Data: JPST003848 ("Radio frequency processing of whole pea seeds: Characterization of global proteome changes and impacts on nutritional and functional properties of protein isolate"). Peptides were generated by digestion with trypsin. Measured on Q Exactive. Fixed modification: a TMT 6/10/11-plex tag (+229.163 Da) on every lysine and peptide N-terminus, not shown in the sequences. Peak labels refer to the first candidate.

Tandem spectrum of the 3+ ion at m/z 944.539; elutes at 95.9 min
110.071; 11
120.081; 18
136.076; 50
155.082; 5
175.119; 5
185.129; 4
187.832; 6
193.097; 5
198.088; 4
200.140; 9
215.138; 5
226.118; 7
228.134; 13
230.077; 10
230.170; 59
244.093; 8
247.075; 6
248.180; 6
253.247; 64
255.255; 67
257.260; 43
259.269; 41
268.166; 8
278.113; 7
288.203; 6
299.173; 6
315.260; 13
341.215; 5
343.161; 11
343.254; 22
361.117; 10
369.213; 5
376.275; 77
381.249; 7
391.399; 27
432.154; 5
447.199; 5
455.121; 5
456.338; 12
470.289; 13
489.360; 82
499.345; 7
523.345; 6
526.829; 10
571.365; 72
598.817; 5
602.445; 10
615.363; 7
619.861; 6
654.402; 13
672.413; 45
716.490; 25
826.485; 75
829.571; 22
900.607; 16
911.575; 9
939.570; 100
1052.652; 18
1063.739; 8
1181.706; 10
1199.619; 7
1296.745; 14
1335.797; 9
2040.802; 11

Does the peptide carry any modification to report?
No, there is none to report.

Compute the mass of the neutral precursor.
2830.595 Da; that is (m/z − 1.00728) times 3.

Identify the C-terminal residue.
Lysine, K.

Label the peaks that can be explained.
y1	376.275
y2	489.360
y3	602.445
y4	716.490
y5	829.571
y6	900.607
b1	343.254
b2	456.338
b3	571.365
b4	672.413
b6	826.485
b7	939.570
b8	1052.652
b9	1181.706
b4-H2O	654.402
a1	315.260
a7	911.575
int PG	155.082
int AL	185.129
int IN-CO	200.140
int IN	228.134
int ND	230.077
int EGG	244.093
int DM	247.075
int PGL	268.166
int GGY	278.113
int ALN	299.173
int IND	343.161
int NDM	361.117
int TPGL	369.213
int PGLI	381.249
int NDMA	432.154
imm Y	136.076
whole tag	230.170

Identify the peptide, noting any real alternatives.
  IIDTPGLIEGGYINDMALNIIK - 99%

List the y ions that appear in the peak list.
y1, y2, y3, y4, y5 and y6.

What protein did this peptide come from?
Translocase of chloroplast 34 (TOC34, Q41009, Pisum sativum), residues 91 to 112.

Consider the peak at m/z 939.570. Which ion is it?
The peak at m/z 939.570 is b7: the first 7 residues (IIDTPGL), charge 1+.